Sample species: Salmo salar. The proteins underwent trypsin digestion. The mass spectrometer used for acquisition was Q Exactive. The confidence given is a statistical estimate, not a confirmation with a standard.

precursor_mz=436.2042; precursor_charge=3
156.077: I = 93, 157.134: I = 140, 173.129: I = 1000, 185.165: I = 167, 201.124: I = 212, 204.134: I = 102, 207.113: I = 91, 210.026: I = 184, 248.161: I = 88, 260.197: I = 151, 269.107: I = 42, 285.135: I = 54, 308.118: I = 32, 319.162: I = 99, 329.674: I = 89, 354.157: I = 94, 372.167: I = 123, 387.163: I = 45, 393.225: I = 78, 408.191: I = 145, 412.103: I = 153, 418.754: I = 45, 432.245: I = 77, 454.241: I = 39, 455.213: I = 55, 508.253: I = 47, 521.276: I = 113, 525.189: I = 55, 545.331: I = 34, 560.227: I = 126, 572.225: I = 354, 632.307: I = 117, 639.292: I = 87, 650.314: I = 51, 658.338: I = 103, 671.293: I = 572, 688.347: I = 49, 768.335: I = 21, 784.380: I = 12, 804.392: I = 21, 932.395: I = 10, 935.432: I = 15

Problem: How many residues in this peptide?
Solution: It contains 11 residues.

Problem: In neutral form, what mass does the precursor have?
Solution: Neutral mass: 1305.591 Da; formula: (m/z − 1.00728) × 3.

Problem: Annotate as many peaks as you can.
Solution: 207.113 = a2, 248.161 = y2, 354.157 = b3-H2O, 372.167 = b3, 408.191 = y3, 521.276 = y4, 560.227 = b5, 632.307 = y5-H2O, 650.314 = y5, 804.392 = y7, 935.432 = y8

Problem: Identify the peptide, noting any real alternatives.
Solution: SFHMGPELC(+57.02)TK [very high]

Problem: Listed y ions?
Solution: y2, y3, y4, y5, y7 and y8.

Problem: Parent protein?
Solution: Albumin 1 (alb1, P21848), residues 529 to 539; it is shared, with other genes numbering 1.